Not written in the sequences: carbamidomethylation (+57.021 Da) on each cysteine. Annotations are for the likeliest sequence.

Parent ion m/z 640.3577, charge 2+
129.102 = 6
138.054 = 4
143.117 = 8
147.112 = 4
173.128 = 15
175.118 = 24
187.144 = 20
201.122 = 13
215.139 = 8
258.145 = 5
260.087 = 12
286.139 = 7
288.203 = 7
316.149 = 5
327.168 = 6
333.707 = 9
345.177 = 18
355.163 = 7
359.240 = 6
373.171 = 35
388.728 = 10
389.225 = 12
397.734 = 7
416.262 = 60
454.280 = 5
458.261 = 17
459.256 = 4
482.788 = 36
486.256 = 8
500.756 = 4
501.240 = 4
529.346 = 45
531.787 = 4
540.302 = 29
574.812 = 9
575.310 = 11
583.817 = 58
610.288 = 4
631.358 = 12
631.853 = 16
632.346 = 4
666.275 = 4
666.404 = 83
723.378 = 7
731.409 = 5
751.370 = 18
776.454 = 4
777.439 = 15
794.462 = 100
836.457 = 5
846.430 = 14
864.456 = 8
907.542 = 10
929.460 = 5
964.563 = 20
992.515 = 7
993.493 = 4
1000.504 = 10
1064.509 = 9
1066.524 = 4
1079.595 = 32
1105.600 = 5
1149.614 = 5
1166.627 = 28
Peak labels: 175.118 = y1; 288.203 = y2; 359.240 = y3; 416.262 = y4; 529.346 = y5; 666.404 = y6; 333.707 = y6++; 794.462 = y7; 397.734 = y7++; 907.542 = y8; 454.280 = y8++; 964.563 = y9; 482.788 = y9++; 1079.595 = y10; 540.302 = y10++; 1166.627 = y11; 583.817 = y11++; 201.122 = b2; 316.149 = b3; 373.171 = b4; 486.256 = b5; 751.370 = b7; 864.456 = b8; 992.515 = b10; 1105.600 = b11; 777.439 = y7-NH3; 389.225 = y7-NH3++; 531.787 = y10-NH3++; 574.812 = y11-H2O++; 355.163 = b4-H2O; 173.128 = a2; 345.177 = a4; 458.261 = a5; 723.378 = a7; 836.457 = a8; 631.358 = parent-H2O++; 260.087 = int SDG; 286.139 = int DGI; 575.310 = y11-H2O++ 13C
Top candidate: ISDGIQHLGALR, probability 99%
Modified residues: none
Formula: C55H94N18O17
Mass error: -2.8 ppm
Matched intensity: 83%
Bond coverage: 11 of 11
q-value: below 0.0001
Protein: Sodium- and chloride-dependent GABA transporter 2 (SLC6A13, Q9NSD5)
Residues: 194-205
Neutral mass: 1278.701 Da

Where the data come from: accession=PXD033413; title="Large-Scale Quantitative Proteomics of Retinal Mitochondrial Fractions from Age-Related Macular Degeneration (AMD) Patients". Material from Homo sapiens was analysed. Conditions of this sample: material: retinal pigment epithelium, organelle-enriched fraction; clinical group: early AMD (Minnesota Grading System stage 2). The proteins were cleaved with trypsin. Analysis was carried out on Orbitrap Fusion Lumos.